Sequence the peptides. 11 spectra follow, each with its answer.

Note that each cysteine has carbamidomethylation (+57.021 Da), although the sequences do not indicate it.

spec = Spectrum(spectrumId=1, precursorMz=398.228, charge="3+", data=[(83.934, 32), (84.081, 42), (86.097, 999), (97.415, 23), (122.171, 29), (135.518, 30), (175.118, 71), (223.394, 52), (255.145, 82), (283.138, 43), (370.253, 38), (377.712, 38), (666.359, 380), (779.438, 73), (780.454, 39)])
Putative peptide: LGGSVITFKDR
Probability: 0.90
Taxon: Nitrososphaera viennensis
Matched peaks: {"immonium K-NH3": 84.08, "immonium L/I": 86.10, "y1": 175.12, "y5": 666.36, "y6": 779.44}

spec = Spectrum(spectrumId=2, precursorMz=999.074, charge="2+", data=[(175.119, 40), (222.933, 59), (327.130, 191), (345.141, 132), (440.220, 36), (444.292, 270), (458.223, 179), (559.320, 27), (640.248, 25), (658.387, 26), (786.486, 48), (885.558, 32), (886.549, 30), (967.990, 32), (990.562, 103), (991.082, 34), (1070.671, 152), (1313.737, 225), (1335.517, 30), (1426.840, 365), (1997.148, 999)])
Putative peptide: ESQLILNEGKVKVDGIVR
Probability: 0.99
Taxon: Nitrososphaera viennensis
Matched peaks: {"y1": 175.12, "b3-H2O": 327.13, "b3": 345.14, "b4-H2O": 440.22, "y4": 444.29, "b4": 458.22, "y5": 559.32, "y6": 658.39, "y7": 786.49, "y8": 885.56, "precursor-NH3^2+": 990.56, "y10": 1070.67, "y12": 1313.74, "y13": 1426.84, "precursor": 1997.15}

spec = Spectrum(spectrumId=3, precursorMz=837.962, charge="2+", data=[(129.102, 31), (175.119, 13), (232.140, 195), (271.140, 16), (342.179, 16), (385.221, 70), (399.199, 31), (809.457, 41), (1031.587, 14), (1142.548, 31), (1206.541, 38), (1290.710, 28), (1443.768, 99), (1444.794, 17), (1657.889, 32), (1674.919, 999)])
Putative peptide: RIDVVVSYVPTVDGR
Probability: 0.90
Taxon: Nitrososphaera viennensis
Matched peaks: {"y1": 175.12, "y2": 232.14, "b3": 385.22, "b9": 1031.59, "y12": 1290.71, "b13": 1443.77, "precursor": 1674.92}

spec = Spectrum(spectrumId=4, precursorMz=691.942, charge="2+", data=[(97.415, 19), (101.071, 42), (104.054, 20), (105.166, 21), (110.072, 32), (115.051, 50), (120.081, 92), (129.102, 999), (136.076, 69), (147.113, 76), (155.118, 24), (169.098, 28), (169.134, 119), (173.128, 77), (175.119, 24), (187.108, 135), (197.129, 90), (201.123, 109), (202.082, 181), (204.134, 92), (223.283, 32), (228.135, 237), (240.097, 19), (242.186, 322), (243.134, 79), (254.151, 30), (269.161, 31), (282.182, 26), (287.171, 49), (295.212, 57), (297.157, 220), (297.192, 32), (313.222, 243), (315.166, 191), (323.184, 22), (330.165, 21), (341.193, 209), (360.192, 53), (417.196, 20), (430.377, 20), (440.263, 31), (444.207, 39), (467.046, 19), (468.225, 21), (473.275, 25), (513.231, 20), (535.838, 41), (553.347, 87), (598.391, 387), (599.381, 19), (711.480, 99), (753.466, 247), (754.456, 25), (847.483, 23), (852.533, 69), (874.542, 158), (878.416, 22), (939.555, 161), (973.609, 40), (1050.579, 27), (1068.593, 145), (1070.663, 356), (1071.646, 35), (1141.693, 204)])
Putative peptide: LKAPVYIPLAGLK
Probability: 0.98
Taxon: Nitrososphaera viennensis
Matched peaks: {"y1-H2O": 129.10, "immonium Y": 136.08, "y1": 147.11, "b2": 242.19, "internal PLA": 282.18, "b3-H2O": 295.21, "internal KAP": 297.19, "b3": 313.22, "internal PVY": 360.19, "internal PVYI": 473.28, "y10^2+": 535.84, "b11-H2O^2+": 553.35, "y6": 598.39, "y7": 711.48, "y8": 874.54, "y9": 973.61, "y10": 1070.66, "y11": 1141.69}

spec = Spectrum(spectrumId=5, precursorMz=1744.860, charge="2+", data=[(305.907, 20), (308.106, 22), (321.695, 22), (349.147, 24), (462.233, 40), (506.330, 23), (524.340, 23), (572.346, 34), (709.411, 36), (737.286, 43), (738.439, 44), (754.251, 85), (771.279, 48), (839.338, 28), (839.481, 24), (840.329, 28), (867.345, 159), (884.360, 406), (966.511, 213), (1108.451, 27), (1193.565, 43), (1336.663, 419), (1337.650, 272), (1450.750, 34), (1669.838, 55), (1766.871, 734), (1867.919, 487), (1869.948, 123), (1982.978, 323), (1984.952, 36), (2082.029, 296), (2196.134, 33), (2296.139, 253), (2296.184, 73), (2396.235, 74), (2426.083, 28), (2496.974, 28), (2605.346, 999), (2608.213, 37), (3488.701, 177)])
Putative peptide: FCDSFNIPIVTLVDTPGYLPGTDQEHNGIIR
Probability: 0.90
Taxon: Nitrososphaera viennensis
Matched peaks: {"b2": 308.11, "internal SFNI": 462.23, "y5": 572.35, "y6": 709.41, "b6-NH3": 754.25, "b6": 771.28, "b7-NH3": 867.35, "b7": 884.36, "y8": 966.51, "b10": 1193.57, "y12": 1336.66, "y15": 1669.84, "y16": 1766.87, "y17": 1867.92, "y18": 1982.98, "y19": 2082.03, "y21": 2296.14, "y24": 2605.35, "precursor": 3488.70}

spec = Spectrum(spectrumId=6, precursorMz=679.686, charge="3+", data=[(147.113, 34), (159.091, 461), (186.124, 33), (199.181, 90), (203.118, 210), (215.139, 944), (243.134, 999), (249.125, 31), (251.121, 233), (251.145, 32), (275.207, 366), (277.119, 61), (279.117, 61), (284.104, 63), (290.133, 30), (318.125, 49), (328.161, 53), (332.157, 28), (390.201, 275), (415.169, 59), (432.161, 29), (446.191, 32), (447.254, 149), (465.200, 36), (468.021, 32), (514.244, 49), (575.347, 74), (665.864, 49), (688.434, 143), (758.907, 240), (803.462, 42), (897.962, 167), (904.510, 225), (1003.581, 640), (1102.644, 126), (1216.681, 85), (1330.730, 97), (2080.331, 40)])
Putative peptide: IEFMWNNVVTDIKGDKK
Probability: 0.99
Taxon: Nitrososphaera viennensis
Matched peaks: {"y1": 147.11, "immonium W": 159.09, "internal KG": 186.12, "a2": 215.14, "b2": 243.13, "internal EF-CO": 249.13, "internal FM-CO": 251.12, "y2": 275.21, "internal EF": 277.12, "internal FM": 279.12, "internal MW-CO": 290.13, "internal MW": 318.13, "internal NNV": 328.16, "b3": 390.20, "internal WNN": 415.17, "y4": 447.25, "internal WNNV": 514.24, "y5": 575.35, "y12^2+": 665.86, "y6": 688.43, "y13^2+": 758.91, "y7": 803.46, "y15^2+": 897.96, "y8": 904.51, "y9": 1003.58, "y10": 1102.64, "y11": 1216.68, "y12": 1330.73}

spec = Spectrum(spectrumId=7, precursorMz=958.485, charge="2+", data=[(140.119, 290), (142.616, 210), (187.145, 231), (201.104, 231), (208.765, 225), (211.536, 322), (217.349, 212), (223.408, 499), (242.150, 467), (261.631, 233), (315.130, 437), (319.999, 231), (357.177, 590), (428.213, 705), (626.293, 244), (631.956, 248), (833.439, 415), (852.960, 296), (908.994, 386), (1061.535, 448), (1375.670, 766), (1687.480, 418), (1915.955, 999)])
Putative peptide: LQDALNAELDSVKDQEK
Probability: 0.90
Taxon: Nitrososphaera viennensis
Matched peaks: {"b2": 242.15, "internal QDA": 315.13, "b3": 357.18, "b4": 428.21, "y7": 833.44, "y12": 1375.67, "precursor": 1915.96}

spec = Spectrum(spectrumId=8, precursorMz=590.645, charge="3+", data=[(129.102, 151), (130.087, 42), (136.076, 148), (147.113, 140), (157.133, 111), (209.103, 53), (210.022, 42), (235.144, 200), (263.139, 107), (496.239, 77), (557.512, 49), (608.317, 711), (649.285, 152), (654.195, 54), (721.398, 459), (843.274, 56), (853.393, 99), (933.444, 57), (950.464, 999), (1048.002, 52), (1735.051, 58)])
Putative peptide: HAATINLVPGNSVYGEK
Probability: 0.90
Taxon: Nitrososphaera viennensis
Matched peaks: {"y1-H2O": 129.10, "y1-NH3": 130.09, "immonium Y": 136.08, "y1": 147.11, "b2": 209.10, "internal VY-CO": 235.14, "internal VY": 263.14, "y4": 496.24, "b6": 608.32, "b7": 721.40, "y8": 853.39, "y9": 950.46}

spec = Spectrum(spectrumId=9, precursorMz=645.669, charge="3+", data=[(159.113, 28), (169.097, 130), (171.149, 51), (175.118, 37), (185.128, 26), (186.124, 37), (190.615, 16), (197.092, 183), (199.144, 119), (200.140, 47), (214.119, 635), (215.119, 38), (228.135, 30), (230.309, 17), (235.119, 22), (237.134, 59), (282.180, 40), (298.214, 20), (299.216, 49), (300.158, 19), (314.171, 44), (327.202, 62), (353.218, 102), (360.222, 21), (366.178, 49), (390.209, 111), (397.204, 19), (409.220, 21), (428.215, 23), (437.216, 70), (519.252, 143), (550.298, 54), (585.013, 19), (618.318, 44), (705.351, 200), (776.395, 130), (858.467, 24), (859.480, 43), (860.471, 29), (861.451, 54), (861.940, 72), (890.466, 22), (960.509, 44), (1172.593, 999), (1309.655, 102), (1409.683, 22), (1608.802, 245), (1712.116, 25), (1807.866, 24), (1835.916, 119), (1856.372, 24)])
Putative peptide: VNLAEVHPDAIASVESQR
Probability: 0.99
Taxon: Nitrososphaera viennensis
Matched peaks: {"y1": 175.12, "internal LA": 185.13, "a2": 186.12, "b2-NH3": 197.09, "internal NL-CO": 200.14, "b2": 214.12, "b2 isotope": 215.12, "internal NL": 228.14, "internal HP": 235.12, "internal VH": 237.13, "internal AEV": 300.16, "internal LAE": 314.17, "b3": 327.20, "internal EVH": 366.18, "y3": 390.21, "internal NLAE": 428.22, "internal AEVH": 437.22, "y4": 519.25, "y5": 618.32, "y6": 705.35, "y7": 776.40, "b8": 860.47, "y16^2+": 861.45, "y9": 960.51, "y11": 1172.59, "y12": 1309.66, "y15": 1608.80, "y17": 1835.92}

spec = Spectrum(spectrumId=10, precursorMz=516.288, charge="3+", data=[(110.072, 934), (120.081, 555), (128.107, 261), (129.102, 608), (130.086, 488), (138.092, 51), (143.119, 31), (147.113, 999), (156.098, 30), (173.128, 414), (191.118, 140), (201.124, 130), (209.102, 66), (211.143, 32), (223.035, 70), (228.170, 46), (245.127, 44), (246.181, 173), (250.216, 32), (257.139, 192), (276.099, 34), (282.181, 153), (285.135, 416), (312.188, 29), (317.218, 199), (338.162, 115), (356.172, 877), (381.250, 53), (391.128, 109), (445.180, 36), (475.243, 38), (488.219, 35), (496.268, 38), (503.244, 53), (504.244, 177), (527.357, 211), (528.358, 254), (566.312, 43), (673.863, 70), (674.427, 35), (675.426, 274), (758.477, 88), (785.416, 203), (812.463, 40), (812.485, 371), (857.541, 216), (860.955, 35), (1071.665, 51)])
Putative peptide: VTSGMDVVDKIAALK
Probability: 0.90
Taxon: Nitrososphaera viennensis
Matched peaks: {"y1-H2O": 129.10, "y1-NH3": 130.09, "y1": 147.11, "a2": 173.13, "b2": 201.12, "internal SGM": 276.10, "internal SGMD": 391.13, "y13^2+": 673.86, "y7": 758.48, "y8": 857.54}

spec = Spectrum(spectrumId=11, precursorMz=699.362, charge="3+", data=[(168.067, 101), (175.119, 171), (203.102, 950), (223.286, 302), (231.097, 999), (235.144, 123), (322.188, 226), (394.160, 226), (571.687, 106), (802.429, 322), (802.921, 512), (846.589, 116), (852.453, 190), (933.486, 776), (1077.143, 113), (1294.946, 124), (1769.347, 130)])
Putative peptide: TEYVSDIVESVGRIPEFR
Probability: 0.90
Taxon: Nitrososphaera viennensis
Matched peaks: {"y1": 175.12, "a2": 203.10, "b2": 231.10, "y2": 322.19, "b3": 394.16, "y14^2+": 802.43, "y16^2+": 933.49}

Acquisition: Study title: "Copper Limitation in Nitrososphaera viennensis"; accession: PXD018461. Sample organism: Nitrososphaera viennensis EN76. The study examines how the soil ammonia-oxidizing archaeon Nitrososphaera viennensis responds to copper limitation induced by the chelator TETA. Transcriptomics compared copper-limited and copper-replete cultures. Proteomics covered only two copper-limited cultures harvested on day 13, with no control proteomes. Proteins were proteolysed with trypsin. Instrument for these spectra: Q Exactive Plus. Charge deconvolution was applied to those fragments whose charge was readable.